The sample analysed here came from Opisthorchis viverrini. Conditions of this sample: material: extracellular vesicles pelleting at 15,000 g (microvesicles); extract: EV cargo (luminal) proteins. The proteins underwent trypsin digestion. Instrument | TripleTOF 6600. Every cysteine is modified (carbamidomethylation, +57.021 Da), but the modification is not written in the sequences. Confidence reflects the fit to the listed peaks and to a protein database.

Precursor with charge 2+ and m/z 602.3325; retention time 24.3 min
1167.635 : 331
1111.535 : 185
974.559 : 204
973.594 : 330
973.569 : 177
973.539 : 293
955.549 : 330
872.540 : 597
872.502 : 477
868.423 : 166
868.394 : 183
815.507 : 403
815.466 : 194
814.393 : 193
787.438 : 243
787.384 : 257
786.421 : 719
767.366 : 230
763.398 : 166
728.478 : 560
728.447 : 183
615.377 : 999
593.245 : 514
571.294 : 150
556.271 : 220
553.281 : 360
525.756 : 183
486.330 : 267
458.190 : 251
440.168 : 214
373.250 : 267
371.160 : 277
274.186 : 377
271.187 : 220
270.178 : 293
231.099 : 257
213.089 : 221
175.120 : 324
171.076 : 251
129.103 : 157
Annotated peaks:
615.38 → y5
728.48 → y6
815.51 → y7
274.19 → y2
955.55 → y9-H2O
175.12 → y1
371.16 → b4-H2O
373.25 → y3
231.10 → b2
458.19 → b5-H2O
213.09 → b2-H2O
973.57 → y9
What it could be:
1. ETTGSIELVVR [0.99]
Modified residues: none; Theoretical neutral mass: 1202.6507 Da; Precursor error: -0.2 ppm; Matched intensity: 36%; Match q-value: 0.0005; Species: Opisthorchis viverrini; Neutral mass: 1202.650 Da; Residues whose order the peaks leave open: E1-T2, T3-G4, E7-L8